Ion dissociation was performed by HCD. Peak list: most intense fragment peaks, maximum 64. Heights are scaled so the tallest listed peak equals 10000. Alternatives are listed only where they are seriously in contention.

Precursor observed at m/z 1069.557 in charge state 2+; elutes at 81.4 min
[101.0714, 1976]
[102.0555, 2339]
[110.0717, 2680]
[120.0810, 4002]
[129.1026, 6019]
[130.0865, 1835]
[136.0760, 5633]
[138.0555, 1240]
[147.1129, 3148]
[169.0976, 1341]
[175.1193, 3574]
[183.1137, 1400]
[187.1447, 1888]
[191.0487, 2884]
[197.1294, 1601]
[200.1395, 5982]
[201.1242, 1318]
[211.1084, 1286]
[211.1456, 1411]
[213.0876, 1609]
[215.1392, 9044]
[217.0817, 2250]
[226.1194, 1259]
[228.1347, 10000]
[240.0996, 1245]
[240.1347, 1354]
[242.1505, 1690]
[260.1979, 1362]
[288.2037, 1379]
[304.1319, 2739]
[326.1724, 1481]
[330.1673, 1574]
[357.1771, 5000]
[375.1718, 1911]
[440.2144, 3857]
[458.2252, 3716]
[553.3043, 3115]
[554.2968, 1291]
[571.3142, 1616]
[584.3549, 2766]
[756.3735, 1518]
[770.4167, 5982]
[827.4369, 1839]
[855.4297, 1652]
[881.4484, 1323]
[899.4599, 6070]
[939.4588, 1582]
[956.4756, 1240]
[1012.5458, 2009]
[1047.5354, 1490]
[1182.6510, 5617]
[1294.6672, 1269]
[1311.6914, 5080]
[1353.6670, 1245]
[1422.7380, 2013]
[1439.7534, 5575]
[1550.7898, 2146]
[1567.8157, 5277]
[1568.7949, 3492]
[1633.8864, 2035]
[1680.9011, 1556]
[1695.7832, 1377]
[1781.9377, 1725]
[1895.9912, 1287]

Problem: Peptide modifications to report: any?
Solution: The answer is no.

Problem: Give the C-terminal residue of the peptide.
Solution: Valine, symbol V.

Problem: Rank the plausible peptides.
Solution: NLETLQQELGIEGENRVPV
Confidence in the match: confident, 99%

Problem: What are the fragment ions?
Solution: 215.1392 [y2], 584.3549 [y5], 770.4167 [y7], 899.4599 [y8], 1012.5458 [y9], 1182.6510 [y11], 1311.6914 [y12], 1439.7534 [y13], 1567.8157 [y14], 1680.9011 [y15], 1781.9377 [y16], 228.1347 [b2], 357.1771 [b3], 458.2252 [b4], 571.3142 [b5], 827.4369 [b7], 956.4756 [b8], 197.1294 [y2-H2O], 881.4484 [y8-H2O], 1294.6672 [y12-NH3], 1422.7380 [y13-NH3], 1550.7898 [y14-NH3], 211.1084 [b2-NH3], 440.2144 [b4-H2O], 553.3043 [b5-H2O], 200.1395 [a2], 242.1505 [int. LQ], 101.0714 [Imm-Q], 102.0555 [Imm-E]

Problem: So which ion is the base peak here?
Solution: The ion b2 accounts for m/z 228.1347: the first 2 residues (NL), charge 1+.

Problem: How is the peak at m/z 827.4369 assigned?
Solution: What appears at m/z 827.4369 is b7, namely the first 7 residues (NLETLQQ), charge 1+.